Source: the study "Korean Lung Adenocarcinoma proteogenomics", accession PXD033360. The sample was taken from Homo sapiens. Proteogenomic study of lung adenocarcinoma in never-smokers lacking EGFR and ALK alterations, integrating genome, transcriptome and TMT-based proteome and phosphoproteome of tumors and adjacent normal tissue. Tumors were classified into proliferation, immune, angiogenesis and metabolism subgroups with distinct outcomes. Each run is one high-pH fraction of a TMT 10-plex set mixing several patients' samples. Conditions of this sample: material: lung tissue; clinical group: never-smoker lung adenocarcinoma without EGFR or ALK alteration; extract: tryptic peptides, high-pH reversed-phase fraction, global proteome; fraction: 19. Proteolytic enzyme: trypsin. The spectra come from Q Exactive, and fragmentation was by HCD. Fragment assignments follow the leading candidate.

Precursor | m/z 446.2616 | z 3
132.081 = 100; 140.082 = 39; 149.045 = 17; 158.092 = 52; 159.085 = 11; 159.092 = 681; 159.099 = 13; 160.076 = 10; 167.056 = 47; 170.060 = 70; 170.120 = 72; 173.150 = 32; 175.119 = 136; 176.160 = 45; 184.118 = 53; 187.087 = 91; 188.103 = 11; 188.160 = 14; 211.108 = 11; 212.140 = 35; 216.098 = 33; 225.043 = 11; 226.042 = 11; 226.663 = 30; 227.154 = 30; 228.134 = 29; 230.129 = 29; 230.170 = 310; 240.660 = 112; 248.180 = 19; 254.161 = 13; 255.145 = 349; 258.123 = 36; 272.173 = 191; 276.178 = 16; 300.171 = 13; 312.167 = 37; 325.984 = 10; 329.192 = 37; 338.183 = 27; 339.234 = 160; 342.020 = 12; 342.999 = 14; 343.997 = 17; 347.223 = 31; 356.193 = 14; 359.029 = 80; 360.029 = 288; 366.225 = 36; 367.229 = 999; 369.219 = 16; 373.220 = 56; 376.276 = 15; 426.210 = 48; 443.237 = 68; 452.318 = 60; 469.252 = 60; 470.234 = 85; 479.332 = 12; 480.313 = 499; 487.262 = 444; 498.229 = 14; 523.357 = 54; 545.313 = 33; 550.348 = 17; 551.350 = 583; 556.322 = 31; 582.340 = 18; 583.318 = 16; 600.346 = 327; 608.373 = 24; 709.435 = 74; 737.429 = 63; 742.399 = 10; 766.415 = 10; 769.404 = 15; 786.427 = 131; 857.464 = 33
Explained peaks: y1 +R 175.119, y2 +P 272.173, y3 +T 373.220, y4 +N 487.262, y5 +I 600.346, y6 +W 786.427, y7 +A 857.464, b1 +(tmt)-H 367.229, b1++ 184.118, b2 +L 480.313, b2++ 240.660, b3 +A 551.350, b3++ 276.178, b4 +W 737.429, b4++ 369.219, y1-NH3 158.092, y2-H2O 254.161, y2-NH3 255.145, y3-NH3 356.193, y4-H2O 469.252, y4-NH3 470.234, y5-H2O 582.340, y5-NH3 583.318, y6-NH3 769.404, a1 339.234, a2 452.318, a3 523.357, a4 709.435, int NT-CO 188.103, int NT 216.098, int IN 228.134, int AW-CO 230.129, int AW 258.123, int WI 300.171, Imm-W 159.092, tag ion 230.170
Ranking: {"(tmt)-HLAWINTPR": "99%"}
Chemical formula: C59[13C]4H98N17[15N]O14; Intensity explained: 78%; Bonds covered: 8 of 8; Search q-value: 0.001; Cleavage: one end was not made by the enzyme; Order taken from the database: none